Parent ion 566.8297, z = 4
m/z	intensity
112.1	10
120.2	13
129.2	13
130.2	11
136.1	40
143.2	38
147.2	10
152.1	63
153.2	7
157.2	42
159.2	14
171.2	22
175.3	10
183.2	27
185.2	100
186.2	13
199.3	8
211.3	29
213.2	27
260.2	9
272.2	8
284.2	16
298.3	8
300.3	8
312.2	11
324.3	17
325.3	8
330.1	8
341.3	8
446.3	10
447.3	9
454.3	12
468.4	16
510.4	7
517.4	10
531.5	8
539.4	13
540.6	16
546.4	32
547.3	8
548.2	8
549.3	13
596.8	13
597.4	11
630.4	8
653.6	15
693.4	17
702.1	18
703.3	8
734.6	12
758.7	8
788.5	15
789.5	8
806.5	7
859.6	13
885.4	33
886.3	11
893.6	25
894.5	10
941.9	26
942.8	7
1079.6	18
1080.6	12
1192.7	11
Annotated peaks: y1-H2O at 129.2 | y1 at 147.2 | imm W at 159.2 | a2 at 185.2 | b2 at 213.2 | y2 at 260.2 | b3 at 284.2 | y3 at 446.3 | y4 at 517.4 | y5 at 630.4 | y13 2+ at 734.6 | b15-H2O 2+ at 758.7 | y7 at 788.5 | y7 M+1 at 789.5 | y8 at 859.6 | y16 2+ at 885.4 | y17 2+ at 941.9
Best hit: VLAVIGMLHDKDIAGTLAWLK, probability 0.90
Mods: none
Monoisotopic mass: 2263.2762 Da
Explained intensity: 31%
Cleavages seen: 12 of 20
Protein match: Dihydrofolate synthase/folylpolyglutamate synthase (folC, P08192)
Organism: Escherichia coli
Measured neutral mass: 2263.290 Da
Residues the ladder does not order: V1-L2, G6-L8, H9-I13, G15-T16

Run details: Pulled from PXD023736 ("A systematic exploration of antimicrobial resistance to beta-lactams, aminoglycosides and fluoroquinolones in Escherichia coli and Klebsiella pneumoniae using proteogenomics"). Sample: Escherichia coli. Recorded for this sample: material: cell pellet; medium: Mueller-Hinton II broth; time: overnight culture. The digestion used trypsin. The instrument was Orbitrap Fusion Lumos, and the fragmentation method was HCD. Fragment masses are of low resolution, good to about 0.5 m/z.